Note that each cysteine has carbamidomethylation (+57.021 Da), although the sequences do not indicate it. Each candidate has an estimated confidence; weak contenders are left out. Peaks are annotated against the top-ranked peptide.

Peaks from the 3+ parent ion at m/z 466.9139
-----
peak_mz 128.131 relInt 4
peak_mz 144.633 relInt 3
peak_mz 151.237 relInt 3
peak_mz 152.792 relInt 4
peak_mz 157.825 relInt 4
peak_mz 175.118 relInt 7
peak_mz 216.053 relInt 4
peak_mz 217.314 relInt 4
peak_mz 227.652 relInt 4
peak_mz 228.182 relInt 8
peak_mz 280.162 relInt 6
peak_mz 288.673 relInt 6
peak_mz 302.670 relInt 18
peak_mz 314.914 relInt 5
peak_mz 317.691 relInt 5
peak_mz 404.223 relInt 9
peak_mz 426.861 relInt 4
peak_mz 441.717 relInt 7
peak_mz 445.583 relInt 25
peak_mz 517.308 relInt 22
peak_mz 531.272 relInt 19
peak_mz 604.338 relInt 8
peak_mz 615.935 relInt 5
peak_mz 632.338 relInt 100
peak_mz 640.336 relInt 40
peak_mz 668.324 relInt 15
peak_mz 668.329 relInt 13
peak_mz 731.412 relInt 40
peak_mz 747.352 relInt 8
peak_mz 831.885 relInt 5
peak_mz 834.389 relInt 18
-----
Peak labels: 175.118 = y1 | 228.182 = a2 | 404.223 = y3 | 441.717 = b7^2 | 445.583 = prec-64^3 | 517.308 = y4 | 531.272 = b4 | 632.338 = y5 | 640.336 = a5 | 668.329 = b5 | 731.412 = y6
Top hit: RVM[+15.9949]QHVDITQR
How sure: 99%
Could also be: nothing close
Modifications: oxidation on M3; Intensity explained: 68%; Backbone bonds with an ion: 6 of 10; Source protein: Prefoldin subunit 1 (LOC113495979, A0A7E5VR98); Observed mass: 1397.720 Da; Order not fixed by the main ion series: R1-Q4, T9-Q10

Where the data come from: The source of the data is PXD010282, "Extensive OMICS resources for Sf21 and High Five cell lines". Organisms in this study: Spodoptera frugiperda and Trichoplusia ni. Sample details: strain: High Five; material: cells; extract: tryptic peptides, high pH reversed-phase prefractionated; method: MaxQuant Andromeda peak list, HCD FTMS. The proteins had been digested by trypsin. Processing: isotope clusters collapsed and converted to charge 1; other peaks left as measured.